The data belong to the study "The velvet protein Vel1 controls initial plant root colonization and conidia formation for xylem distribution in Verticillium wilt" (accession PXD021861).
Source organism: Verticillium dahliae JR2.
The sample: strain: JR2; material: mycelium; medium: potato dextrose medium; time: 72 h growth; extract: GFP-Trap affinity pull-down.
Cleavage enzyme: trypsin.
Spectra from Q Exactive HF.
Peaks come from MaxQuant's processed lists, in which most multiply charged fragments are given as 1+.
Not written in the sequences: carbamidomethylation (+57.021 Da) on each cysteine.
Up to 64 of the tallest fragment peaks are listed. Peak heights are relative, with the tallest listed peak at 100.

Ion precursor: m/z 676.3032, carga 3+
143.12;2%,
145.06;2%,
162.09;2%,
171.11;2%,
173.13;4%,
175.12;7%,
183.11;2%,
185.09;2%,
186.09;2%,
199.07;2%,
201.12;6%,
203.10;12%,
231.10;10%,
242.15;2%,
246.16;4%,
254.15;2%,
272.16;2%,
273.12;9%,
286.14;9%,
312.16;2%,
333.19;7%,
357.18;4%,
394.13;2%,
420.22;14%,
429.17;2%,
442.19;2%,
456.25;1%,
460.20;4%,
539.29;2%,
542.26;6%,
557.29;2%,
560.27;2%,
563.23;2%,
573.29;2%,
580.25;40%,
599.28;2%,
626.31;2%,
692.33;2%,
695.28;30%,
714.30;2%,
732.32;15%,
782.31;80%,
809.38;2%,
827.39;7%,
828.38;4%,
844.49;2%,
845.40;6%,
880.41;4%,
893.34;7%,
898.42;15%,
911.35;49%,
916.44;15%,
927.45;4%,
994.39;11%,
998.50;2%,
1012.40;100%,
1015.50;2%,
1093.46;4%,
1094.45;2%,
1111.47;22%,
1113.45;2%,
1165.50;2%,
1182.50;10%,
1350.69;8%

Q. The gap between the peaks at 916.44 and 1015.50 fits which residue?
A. The residue mass of valine (V) is 99.07, which matches the gap of 99.06.

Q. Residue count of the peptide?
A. Residue count: 20.

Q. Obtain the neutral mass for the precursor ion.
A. From (m/z − 1.00728) × 3 we get 2025.888 Da.

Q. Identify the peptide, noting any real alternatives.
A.
1) SGQSSLGDLAVTESDCSSAR (99%)

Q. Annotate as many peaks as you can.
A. {"175.12": "y1", "246.16": "y2", "333.19": "y3", "420.22": "y4", "580.25": "y5", "695.28": "y6", "782.31": "y7", "911.35": "y8", "1012.40": "y9", "1111.47": "y10", "1182.50": "y11", "145.06": "b2", "273.12": "b3", "560.27": "b6", "732.32": "b8", "845.40": "b9", "916.44": "b10", "1015.50": "b11", "563.23": "y5-NH3", "893.34": "y8-H2O", "994.39": "y9-H2O", "1093.46": "y10-H2O", "1094.45": "y10-NH3", "429.17": "b5-H2O", "542.26": "b6-H2O", "599.28": "b7-H2O", "714.30": "b8-H2O", "827.39": "b9-H2O", "828.38": "b9-NH3", "898.42": "b10-H2O", "143.12": "LG-CO internal", "171.11": "LG internal", "173.13": "SL-CO internal", "183.11": "SL-H2O internal", "186.09": "GQ internal", "201.12": "SL internal", "203.10": "TE-CO internal", "231.10": "TE internal", "254.15": "AVT-H2O internal", "272.16": "AVT internal", "286.14": "LGD internal", "357.18": "GDLA internal"}

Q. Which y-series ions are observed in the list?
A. y1, y2, y3, y4, y5, y6, y7, y8, y9, y10 and y11.

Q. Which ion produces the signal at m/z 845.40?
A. At m/z 845.40: b9, corresponding to the first 9 residues (SGQSSLGDL), charge 1+.